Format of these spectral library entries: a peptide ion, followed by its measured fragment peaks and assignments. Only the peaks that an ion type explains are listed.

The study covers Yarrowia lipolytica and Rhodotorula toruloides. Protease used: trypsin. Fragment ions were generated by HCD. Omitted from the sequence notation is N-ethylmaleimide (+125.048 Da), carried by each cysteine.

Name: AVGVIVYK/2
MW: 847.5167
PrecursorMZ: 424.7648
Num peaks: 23
129.102 6 y1-18
130.086 2 y1-17
136.075 2 Y immonium
143.117 88 a2
147.112 6 y1
157.097 2 VG internal
171.112 19 b2
185.164 2 VI-28 internal
213.159 2 VI internal
228.134 4 b3
270.181 20 GVI internal
292.165 2 y2-18
299.207 2 a4
310.176 22 y2
327.202 1 b4
369.249 14 VGVI internal
389.246 2 y7(2+)
409.244 14 y3
504.316 2 y4-18
522.328 11 y4
621.395 4 y5
678.416 100 y6
777.481 5 y7
Chance of being right: 99%

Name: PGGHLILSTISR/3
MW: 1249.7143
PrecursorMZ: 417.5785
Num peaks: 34
110.071 6 H immonium
175.083 2 b4(2+)
175.118 13 y1
199.180 8 LI-28 internal
201.122 4 LS internal
227.176 3 LI internal
229.638 2 y4-18(2+)
231.626 13 b5(2+)
245.123 6 y2-17
251.148 3 HL internal
252.108 9 GGH internal
262.150 11 y2
288.168 21 b6(2+)
321.166 18 a4
344.709 4 b7(2+)
349.161 63 b4
358.207 2 y3-17
365.193 5 GGHL internal
375.233 15 y3
434.250 20 a5
444.235 5 b5-18
462.245 93 b5
476.282 28 y4
545.304 5 y5-18
546.289 2 y5-17
547.333 5 a6
557.323 2 b6-18
563.314 95 y5
575.330 33 b6
577.335 4 y11(2+)
658.387 8 y6-18
676.398 100 y6
789.483 18 y7
902.563 5 y8
Chance of being right: 99%

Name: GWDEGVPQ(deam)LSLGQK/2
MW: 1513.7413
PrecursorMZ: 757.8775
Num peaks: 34
129.102 1 y1-18
159.091 4 W immonium
187.070 1 EG internal
216.112 6 a2
227.101 2 PQ(deam) internal
244.107 11 b2
245.076 4 DE internal
258.143 1 y2-17
302.098 6 DEG internal
332.191 4 y3
340.187 2 PQ(deam)L internal
359.133 9 b3
401.166 2 DEGV internal
427.217 1 PQ(deam)LS internal
436.246 1 y8(2+)
445.276 4 y4
488.178 2 b4
517.205 1 a5
527.190 2 b5-18
532.308 6 y5
545.198 4 b5
616.272 8 a6
626.257 5 b6-18
644.267 8 b6
645.394 4 y6
748.879 1 prec-18(2+)
774.440 1 y7
853.478 2 y8-18
854.463 2 y8-17
871.488 100 y8
970.556 5 y9
1027.577 13 y10
1156.617 5 y11
1271.645 10 y12
Chance of being right: 99%

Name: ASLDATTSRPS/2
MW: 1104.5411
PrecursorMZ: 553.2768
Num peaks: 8
159.076 22 b2
203.102 26 y2
254.148 20 b3-18
547.278 23 y5
648.331 87 y6
719.368 39 y7
834.393 100 y8
903.442 23 b9
Chance of being right: 99%

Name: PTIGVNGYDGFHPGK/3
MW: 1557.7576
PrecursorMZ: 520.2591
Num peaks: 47
110.071 31 H immonium
120.080 8 F immonium
129.102 16 y1-18
136.075 85 Y immonium
147.112 10 y1
171.112 27 a2
181.096 13 b2-18
199.107 26 b2
204.134 11 y2
235.117 7 HP internal
272.158 5 TIG internal
294.181 11 b3-18
301.186 84 y3
312.191 7 b3
321.671 15 y6(2+)
342.155 11 GFH internal
369.212 22 b4
420.233 6 y4-18
438.245 13 y4
440.285 10 a5
450.158 5 NGYD internal
450.270 7 b5-18
457.182 19 DGFH internal
468.280 25 b5
489.228 7 y9(2+)
514.257 8 prec-18(3+)
514.584 9 prec-17(3+)
546.248 14 y10(2+)
615.784 10 y12-17(2+)
621.332 15 b7-18
622.320 9 b7-17
624.294 23 y12(2+)
629.793 7 b12(2+)
639.344 21 b7
642.333 42 y6
671.829 6 y13-18(2+)
672.322 11 y13-17(2+)
680.833 22 y13(2+)
731.358 9 y14(2+)
739.351 8 y7-18
757.359 100 y7
920.420 14 y8
977.440 23 y9
1074.460 6 y10-17
1091.484 17 y10
1230.547 5 y12-17
1247.574 9 y12
Chance of being right: 99%